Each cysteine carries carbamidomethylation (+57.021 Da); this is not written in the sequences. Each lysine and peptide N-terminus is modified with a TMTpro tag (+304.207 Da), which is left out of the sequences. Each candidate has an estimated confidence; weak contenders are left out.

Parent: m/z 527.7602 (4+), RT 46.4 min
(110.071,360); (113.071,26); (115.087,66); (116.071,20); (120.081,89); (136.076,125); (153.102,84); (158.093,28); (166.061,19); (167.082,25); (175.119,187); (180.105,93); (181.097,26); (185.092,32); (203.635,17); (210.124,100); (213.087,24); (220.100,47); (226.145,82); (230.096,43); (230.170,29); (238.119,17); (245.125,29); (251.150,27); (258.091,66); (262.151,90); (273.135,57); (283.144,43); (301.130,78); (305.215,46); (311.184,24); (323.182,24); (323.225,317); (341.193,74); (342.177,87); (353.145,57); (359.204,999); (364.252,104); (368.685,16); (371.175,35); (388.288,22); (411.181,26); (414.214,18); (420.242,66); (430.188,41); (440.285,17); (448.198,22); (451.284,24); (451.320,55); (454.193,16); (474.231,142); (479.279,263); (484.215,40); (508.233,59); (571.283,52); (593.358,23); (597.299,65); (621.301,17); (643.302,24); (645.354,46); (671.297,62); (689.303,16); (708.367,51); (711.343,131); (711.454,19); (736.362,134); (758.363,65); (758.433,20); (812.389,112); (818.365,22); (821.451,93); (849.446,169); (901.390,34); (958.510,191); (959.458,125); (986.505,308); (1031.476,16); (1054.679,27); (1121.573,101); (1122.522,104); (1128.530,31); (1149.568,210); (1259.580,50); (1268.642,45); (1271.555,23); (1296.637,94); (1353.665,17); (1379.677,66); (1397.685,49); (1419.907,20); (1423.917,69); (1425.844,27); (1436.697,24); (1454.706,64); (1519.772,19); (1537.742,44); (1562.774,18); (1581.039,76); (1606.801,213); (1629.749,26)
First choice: SSPCIHYFTGT[Dehydrated]PDPSR
Conf.: strong, 90%
Chemical formula: C87[13C]7H139N23[15N]2O28S | Calculated monoisotopic mass: 2107.0118 Da | Intensity explained: 74% | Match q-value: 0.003 | From protein: Secernin-1 (Scrn1, Q6AY84) | Residues: 287-302 | Observed mass: 2107.012 Da | Order not shown by the fragments: S1-S2, P3-C4
Ions assigned: {"359.20": "y3", "110.07": "imm(H)", "986.51": "b6", "479.28": "b2", "1149.57": "b7", "958.51": "a6", "175.12": "y1", "849.45": "b5", "474.23": "y4", "736.36": "b4", "711.34": "y7", "136.08": "imm(Y)", "959.46": "y9", "812.39": "y8", "364.25": "a1", "1122.52": "y10", "1121.57": "a7", "1296.64": "b8", "180.11": "y3^2", "821.45": "a5", "262.15": "y2", "120.08": "imm(F)", "342.18": "y3-17", "153.10": "internal-T[Dehydrated]P-28", "301.13": "internal-HY", "341.19": "y3-18", "258.09": "internal-PC", "1379.68": "b9-18", "1454.71": "b10", "671.30": "internal-PCIHY", "508.23": "internal-PCIH", "273.14": "internal-HY-28", "353.15": "internal-GT[Dehydrated]PD", "571.28": "y5", "708.37": "a4", "1259.58": "y11", "1397.69": "b9", "305.22": "tag ion", "1268.64": "a8", "1537.74": "b11", "230.10": "internal-PC-28", "371.18": "internal-PCI", "185.09": "internal-SP", "245.13": "y2-17", "158.09": "y1-17", "251.15": "internal-IH", "411.18": "internal-CIH", "181.10": "internal-T[Dehydrated]P", "1629.75": "y14", "167.08": "internal-SP-18", "1436.70": "b10-18", "213.09": "internal-PD", "451.28": "a2", "448.20": "internal-HYF", "818.37": "internal-PCIHYF", "414.21": "internal-IHY", "238.12": "internal-GT[Dehydrated]P"}

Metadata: Species: Rattus norvegicus. Experimental condition: material: hippocampus; time: young adult (8 weeks old at start); tmt mix: ethanol gavage and water gavage rats; fraction: 5. The protease here was trypsin. Instrument: Q Exactive HF.